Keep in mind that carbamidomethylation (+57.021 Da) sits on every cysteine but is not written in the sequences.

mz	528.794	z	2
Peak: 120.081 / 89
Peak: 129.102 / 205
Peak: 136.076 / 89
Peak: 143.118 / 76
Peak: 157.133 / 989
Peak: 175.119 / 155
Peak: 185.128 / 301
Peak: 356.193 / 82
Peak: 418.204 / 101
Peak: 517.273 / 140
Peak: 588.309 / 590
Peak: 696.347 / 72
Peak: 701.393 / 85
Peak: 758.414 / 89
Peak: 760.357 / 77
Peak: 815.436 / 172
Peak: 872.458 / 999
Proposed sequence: ALGGGIAVQDR
How sure: 99%
Elemental formula: C44H77N15O15
Calculated monoisotopic mass: 1055.5724 Da
Backbone bonds with an ion: 8 of 10
Precursor neutral mass: 1055.573 Da
Labelled peaks:
Peak: 120.081 / 89 none
Peak: 129.102 / 205 none
Peak: 136.076 / 89 none
Peak: 143.118 / 76 none
Peak: 157.133 / 989 a_2
Peak: 175.119 / 155 y_1
Peak: 185.128 / 301 b_2
Peak: 356.193 / 82 b_5
Peak: 418.204 / 101 y_3
Peak: 517.273 / 140 y_4
Peak: 588.309 / 590 y_5
Peak: 696.347 / 72 none
Peak: 701.393 / 85 y_6
Peak: 758.414 / 89 y_7
Peak: 760.357 / 77 none
Peak: 815.436 / 172 y_8
Peak: 872.458 / 999 y_9

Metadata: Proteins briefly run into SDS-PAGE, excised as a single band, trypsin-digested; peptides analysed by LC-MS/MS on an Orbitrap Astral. Recorded for this sample: material: biological traces on historical clothing; extract: SDS-PAGE single band, trypsin digest. Protease for the digest: trypsin. Acquired on Orbitrap Astral.